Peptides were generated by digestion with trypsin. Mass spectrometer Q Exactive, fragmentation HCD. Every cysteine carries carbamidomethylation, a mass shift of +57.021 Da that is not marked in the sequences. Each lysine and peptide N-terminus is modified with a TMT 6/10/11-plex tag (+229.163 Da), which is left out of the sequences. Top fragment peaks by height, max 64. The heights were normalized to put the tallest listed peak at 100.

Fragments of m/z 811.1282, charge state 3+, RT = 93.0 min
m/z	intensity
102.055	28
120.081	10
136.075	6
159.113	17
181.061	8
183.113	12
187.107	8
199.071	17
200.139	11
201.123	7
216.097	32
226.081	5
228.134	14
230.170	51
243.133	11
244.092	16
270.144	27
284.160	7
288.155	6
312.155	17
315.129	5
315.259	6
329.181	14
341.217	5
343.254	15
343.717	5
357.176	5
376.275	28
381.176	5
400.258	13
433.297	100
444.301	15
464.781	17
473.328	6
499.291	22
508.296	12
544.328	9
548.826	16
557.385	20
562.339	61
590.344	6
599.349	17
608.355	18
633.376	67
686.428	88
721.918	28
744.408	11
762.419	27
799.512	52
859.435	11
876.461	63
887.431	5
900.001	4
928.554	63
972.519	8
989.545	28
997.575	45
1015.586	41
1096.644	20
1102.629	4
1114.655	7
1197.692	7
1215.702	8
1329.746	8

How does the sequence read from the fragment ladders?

For precursor m/z 811.1282 and charge 3+: neutral mass 2430.363 Da.

Reading from the C-terminal end, the y series starts at water plus a proton (19.018):
y1 376.275: +357.257 = K(+229.16)
y2 433.297: +57.022 = G
y3 562.339: +129.042 = E
y4 633.376: +71.037 = A
y5 762.419: +129.043 = E
y6 876.461: +114.042 = N
y7 989.545: +113.084 = L/I
y8 1102.629: +113.084 = L/I
Step from the final y ion to the whole peptide (MH+): 1328.74 = unidentified residues

b series from the N-terminal end, starting value H+ (1.007):
b1 343.254: +342.247 = L/I with the terminal +229.16
b2 444.301: +101.047 = T
b3 557.385: +113.084 = L/I
b4 686.428: +129.043 = E
b5 799.512: +113.084 = L/I
b6 928.554: +129.042 = E
b7 1015.586: +87.032 = S
b8 1114.655: +99.069 = V
b9 1215.702: +101.047 = T
b10 1329.746: +114.044 = N

Assigned peptide ITIELESVTNLLNEAEGK, theoretical mass 2430.362 Da. Caveat: nothing in these steps tells L from I.

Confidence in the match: 99%
Ions assigned:
102.055,Imm-E
159.113,int(SV-CO)
183.113,int(VT-H2O)
187.107,int(SV)
200.139,int(NL-CO)
201.123,int(VT)
216.097,int(TN)
226.081,int(NE-H2O)
228.134,int(NL)
230.170,tag ion
243.133,int(IE)
244.092,int(NE)
270.144,int(SVT-H2O)
288.155,int(SVT)
315.129,int(NEA)
315.259,a1
329.181,int(TNL)
341.217,int(NLL)
343.254,b1
357.176,int(LNE)
376.275,y1
433.297,y2
444.301,b2
544.328,y3-H2O
557.385,b3
562.339,y3
633.376,y4
686.428,b4
744.408,y5-H2O
762.419,y5
799.512,b5
859.435,y6-NH3
876.461,y6
928.554,b6
972.519,y7-NH3
989.545,y7
997.575,b7-H2O
1015.586,b7
1096.644,b8-H2O
1102.629,y8
1114.655,b8
1197.692,b9-H2O
1215.702,b9
1329.746,b10